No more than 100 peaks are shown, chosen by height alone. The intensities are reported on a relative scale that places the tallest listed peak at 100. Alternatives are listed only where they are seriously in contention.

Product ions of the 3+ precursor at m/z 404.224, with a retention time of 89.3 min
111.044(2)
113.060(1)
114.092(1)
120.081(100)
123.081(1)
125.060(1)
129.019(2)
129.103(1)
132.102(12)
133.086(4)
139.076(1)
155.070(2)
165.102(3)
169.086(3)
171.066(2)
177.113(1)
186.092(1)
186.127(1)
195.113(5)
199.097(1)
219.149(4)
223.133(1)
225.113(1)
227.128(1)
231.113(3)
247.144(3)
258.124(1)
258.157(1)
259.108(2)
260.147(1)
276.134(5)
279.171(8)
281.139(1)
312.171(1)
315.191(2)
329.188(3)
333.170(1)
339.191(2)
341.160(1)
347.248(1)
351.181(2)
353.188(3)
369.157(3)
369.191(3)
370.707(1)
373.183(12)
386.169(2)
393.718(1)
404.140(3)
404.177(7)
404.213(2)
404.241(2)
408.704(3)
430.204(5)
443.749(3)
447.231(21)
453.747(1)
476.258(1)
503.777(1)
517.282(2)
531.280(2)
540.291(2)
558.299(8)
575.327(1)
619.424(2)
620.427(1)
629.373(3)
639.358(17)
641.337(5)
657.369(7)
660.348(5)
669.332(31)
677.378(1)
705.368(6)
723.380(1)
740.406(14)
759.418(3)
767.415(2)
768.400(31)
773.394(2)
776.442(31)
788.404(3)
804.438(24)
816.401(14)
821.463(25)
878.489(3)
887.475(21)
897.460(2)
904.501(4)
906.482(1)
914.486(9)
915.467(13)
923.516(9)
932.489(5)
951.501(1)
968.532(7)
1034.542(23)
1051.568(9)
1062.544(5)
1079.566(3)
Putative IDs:
1. RTDGKVFQFL, 0.99
Molecular formula: C56H87N15O15
Calculated monoisotopic mass: 1209.6506 Da
Intensity explained: 52%
Bond coverage: 8 of 9
Precursor neutral mass: 1209.650 Da
Order taken from the database: R1-T2
Fragment matches:
y1 +L	132.102
y2 +F	279.171
b2 +RT	258.157
b3 +D	373.183
b4 +G	430.204
b5 +K	558.299
b6 +V	657.369
b6^2	329.188
b7 +F	804.438
b8 +Q	932.489
b9 +F	1079.566
b9^2	540.291
y1-18	114.092
y7-17	821.463
b6-18	639.358
b7-18^2	393.718
b8-18	914.486
b8-17	915.467
b9-17	1062.544
b9-18^2	531.280
a6	629.373
a7	776.442
a8	904.501
a9	1051.568
int. VF-28	219.149
int. VF	247.144
int. FQ	276.134
F immonium	120.081

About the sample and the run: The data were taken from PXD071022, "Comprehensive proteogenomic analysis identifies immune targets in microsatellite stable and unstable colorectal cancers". Sampled organism(s): Homo sapiens. Recorded for this sample: material: primary tumor tissue (colon); clinical group: gastrointestinal stromal tumor; extract: HLA class I peptides (W6/32 immunoprecipitation). The peptides were analyzed without enzymatic digestion. Analysis was carried out on Orbitrap Ascend.